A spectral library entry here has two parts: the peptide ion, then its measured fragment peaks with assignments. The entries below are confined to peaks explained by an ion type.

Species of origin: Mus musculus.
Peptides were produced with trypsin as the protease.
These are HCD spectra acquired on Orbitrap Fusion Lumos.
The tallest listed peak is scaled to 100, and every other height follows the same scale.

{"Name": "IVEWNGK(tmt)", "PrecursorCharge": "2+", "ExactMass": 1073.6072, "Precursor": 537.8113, "ms2": [[547.341, 100, "y3"], [433.298, 72, "y2"], [185.165, 66, "a2"], [733.420, 53, "y4"], [862.462, 39, "y5"], [213.160, 37, "b2"], [530.314, 29, "y3-NH3"], [376.276, 21, "y1"], [159.092, 21, "immonium W"], [230.170, 20, "intact tag"], [844.452, 13, "y5-H2O"], [298.119, 11, "internal EW-H2O"], [288.135, 10, "internal EW-CO"], [716.393, 9, "y4-NH3"], [342.203, 8, "b3"], [229.118, 6, "internal VE"], [845.437, 5, "y5-NH3"], [358.701, 5, "y4-NH3(2+)"], [201.124, 4, "internal VE-CO"], [961.531, 4, "y6"], [316.129, 3, "internal EW"]]}
Est. probability: 0.99

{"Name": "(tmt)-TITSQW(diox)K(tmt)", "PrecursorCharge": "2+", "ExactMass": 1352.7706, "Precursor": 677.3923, "ms2": [[230.170, 100, "intact tag"], [910.482, 55, "y5"], [331.218, 53, "b1"], [577.318, 43, "y2-NH3"], [809.435, 40, "y4"], [1023.566, 40, "y6"], [444.302, 33, "b2"], [376.276, 27, "y1"], [545.350, 26, "b3"], [303.223, 21, "a1"], [594.345, 20, "y2"], [760.440, 16, "b5"], [632.382, 16, "b4"], [722.403, 16, "y3"], [416.307, 15, "a2"], [978.508, 14, "b6"], [668.388, 13, "parent-H2O(2+)"], [950.512, 7, "a6"]]}
Est. probability: 0.90